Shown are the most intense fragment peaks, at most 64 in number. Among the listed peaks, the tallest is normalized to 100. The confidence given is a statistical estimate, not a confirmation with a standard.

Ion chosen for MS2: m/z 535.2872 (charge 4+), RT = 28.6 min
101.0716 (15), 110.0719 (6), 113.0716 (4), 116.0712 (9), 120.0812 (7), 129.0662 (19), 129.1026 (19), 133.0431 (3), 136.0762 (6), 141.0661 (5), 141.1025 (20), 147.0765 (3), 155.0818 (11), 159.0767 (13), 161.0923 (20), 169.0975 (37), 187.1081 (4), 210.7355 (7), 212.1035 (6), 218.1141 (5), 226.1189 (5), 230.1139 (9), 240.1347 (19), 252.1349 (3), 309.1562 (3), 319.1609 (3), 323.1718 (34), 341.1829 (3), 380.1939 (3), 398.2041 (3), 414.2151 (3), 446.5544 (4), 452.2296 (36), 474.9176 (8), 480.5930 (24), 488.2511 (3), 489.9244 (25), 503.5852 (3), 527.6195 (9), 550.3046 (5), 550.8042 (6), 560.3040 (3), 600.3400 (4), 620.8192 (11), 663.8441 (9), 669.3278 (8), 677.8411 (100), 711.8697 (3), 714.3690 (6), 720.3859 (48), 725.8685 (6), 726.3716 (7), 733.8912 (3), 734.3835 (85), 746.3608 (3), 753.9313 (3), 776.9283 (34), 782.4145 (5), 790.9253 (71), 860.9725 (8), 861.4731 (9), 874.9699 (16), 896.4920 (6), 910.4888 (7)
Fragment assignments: imm(Q) (101.0716), GA internal (129.0662), TG-H2O internal (141.0661), PA-CO internal (141.1025), TG internal (159.0767), y_2 (161.0923), PA internal (169.0975), ATG-H2O internal (212.1035), y_3 (218.1141), ATG internal (230.1139), b_2-NH3 (240.1347), y_4 (319.1609), PAAT internal (341.1829), PAATG internal (398.2041), b_11 3+ (414.2151), b_12 3+ (452.2296), b_13 3+ (489.9244), b_14 3+ (527.6195), b_11 2+ (620.8192), b_12-NH3 2+ (669.3278), b_12 2+ (677.8411), b_5 (714.3690), b_13-NH3 2+ (725.8685), b_13-NH3 2+ 13C (726.3716), b_13 2+ (734.3835), b_14-NH3 2+ (782.4145), b_14 2+ (790.9253), b_16 2+ (874.9699), b_17 2+ (910.4888)
Ranking:
1. KQWRDGRGAGQNIIPAATGAA	very likely, 90%
Mods: none
Monoisotopic mass: 2137.1141 Da
Precursor mass error: +2.6 ppm
Backbone bonds with an ion: 9 of 20
Precursor neutral mass: 2137.120 Da

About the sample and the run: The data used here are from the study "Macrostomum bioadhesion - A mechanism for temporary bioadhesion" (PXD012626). Sample: Macrostomum lignano. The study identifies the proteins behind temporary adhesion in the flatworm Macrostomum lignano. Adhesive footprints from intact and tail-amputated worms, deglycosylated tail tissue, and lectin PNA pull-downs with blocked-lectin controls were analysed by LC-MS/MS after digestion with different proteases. Recorded for this sample: strain: DV1; material: tail tissue; extract: deglycosylated. The sample was digested using Lys-N. Precursors were fragmented using HCD; instrument: Q Exactive.